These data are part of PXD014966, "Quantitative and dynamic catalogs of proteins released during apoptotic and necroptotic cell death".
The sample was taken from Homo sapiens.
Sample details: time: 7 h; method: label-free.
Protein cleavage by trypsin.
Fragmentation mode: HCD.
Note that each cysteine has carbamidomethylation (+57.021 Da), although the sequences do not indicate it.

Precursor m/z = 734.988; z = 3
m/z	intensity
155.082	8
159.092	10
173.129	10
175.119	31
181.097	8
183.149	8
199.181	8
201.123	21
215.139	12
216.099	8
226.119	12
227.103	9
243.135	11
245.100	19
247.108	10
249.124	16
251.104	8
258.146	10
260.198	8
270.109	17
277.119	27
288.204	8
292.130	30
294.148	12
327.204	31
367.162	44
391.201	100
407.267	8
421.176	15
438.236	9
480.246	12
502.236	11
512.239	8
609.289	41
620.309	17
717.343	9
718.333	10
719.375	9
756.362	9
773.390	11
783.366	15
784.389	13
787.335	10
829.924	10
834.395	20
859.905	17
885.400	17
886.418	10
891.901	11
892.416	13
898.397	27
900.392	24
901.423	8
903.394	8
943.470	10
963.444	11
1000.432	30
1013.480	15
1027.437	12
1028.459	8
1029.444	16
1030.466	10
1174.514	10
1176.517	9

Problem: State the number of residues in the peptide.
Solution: Residues: 19.

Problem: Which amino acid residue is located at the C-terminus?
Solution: K, lysine.

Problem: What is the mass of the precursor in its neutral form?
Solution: First m/z − 1.00728, then × 3: 2201.942 Da.

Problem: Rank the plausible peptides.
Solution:
1) SGFEPPGDIEFEDYTQPM[+15.9949]K (99%)

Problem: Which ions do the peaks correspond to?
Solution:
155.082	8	unknown
159.092	10	unknown
173.129	10	unknown
175.119	31	unknown
181.097	8	unknown
183.149	8	unknown
199.181	8	unknown
201.123	21	unknown
215.139	12	unknown
216.099	8	unknown
226.119	12	unknown
227.103	9	unknown
243.135	11	unknown
245.100	19	unknown
247.108	10	unknown
249.124	16	unknown
251.104	8	unknown
258.146	10	unknown
260.198	8	unknown
270.109	17	PGD internal
277.119	27	y2-NH3
288.204	8	unknown
292.130	30	b3
294.148	12	y2
327.204	31	y3-CH4SO
367.162	44	PPGD internal
391.201	100	y3
407.267	8	unknown
421.176	15	b4
438.236	9	unknown
480.246	12	PPGDI internal
502.236	11	y4-NH3
512.239	8	PGDIE internal
609.289	41	PPGDIE internal
620.309	17	y5
717.343	9	unknown
718.333	10	unknown
719.375	9	y6-CH4SO
756.362	9	unknown
773.390	11	unknown
783.366	15	y6
784.389	13	unknown
787.335	10	b8
829.924	10	unknown
834.395	20	y7-CH4SO
859.905	17	y15-CH4SO 2+
885.400	17	unknown
886.418	10	unknown
891.901	11	y15 2+
892.416	13	unknown
898.397	27	y7
900.392	24	b9
901.423	8	unknown
903.394	8	unknown
943.470	10	unknown
963.444	11	y8-CH4SO
1000.432	30	unknown
1013.480	15	unknown
1027.437	12	y8
1028.459	8	unknown
1029.444	16	b10
1030.466	10	unknown
1174.514	10	y9
1176.517	9	b11

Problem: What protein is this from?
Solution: Formin-binding protein 1 (FNBP1, Q96RU3), residues 274 to 292.

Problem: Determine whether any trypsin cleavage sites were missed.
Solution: Zero.

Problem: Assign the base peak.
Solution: m/z 391.201 is y3: the last 3 residues (PMK), charge 1+.

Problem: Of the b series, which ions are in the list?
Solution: b3, b4, b8, b9, b10 and b11.